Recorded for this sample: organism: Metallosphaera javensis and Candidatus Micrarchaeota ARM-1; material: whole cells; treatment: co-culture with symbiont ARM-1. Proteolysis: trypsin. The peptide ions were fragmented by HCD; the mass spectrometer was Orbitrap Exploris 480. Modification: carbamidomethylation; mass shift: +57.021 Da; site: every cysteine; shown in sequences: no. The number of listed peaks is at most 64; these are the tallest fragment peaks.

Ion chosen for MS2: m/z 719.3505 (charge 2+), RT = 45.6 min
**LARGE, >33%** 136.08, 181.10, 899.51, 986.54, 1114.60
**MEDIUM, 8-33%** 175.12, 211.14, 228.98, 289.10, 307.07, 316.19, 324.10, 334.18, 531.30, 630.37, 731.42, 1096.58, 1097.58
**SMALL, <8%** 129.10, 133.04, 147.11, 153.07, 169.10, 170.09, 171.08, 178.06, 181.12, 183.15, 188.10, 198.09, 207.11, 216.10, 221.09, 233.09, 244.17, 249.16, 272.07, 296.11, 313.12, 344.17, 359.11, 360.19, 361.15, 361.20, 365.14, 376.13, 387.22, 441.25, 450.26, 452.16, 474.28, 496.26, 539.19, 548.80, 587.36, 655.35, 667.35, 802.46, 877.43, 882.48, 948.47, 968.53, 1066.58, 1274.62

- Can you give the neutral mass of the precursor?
  First m/z − 1.00728, then × 2: 1436.686 Da.

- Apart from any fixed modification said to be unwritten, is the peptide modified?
  No modification to report.

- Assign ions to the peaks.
  133.04,imm C(cam)
136.08,imm Y
169.10,internal PA
175.12,y1+
188.10,internal QS-CO
198.09,internal QS-H2O
216.10,internal QS
289.10,internal CQ
296.11,a2+
324.10,b2+
344.17,y2-NH3+
361.20,y2+
376.13,internal CQS
441.25,y8-H2O++
450.26,y8++
452.16,b3+
474.28,y3+
531.30,y4+
539.19,b4+
548.80,y10-H2O++
630.37,y5+
731.42,y6+
802.46,y7+
882.48,y8-NH3+
899.51,y8+
968.53,y9-H2O+
986.54,y9+
1096.58,y10-H2O+
1097.58,y10-NH3+
1114.60,y10+
1274.62,y11+

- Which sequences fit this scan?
  YCQSPATVGLWR
P(correct): 99%

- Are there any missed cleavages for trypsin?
  No site was missed.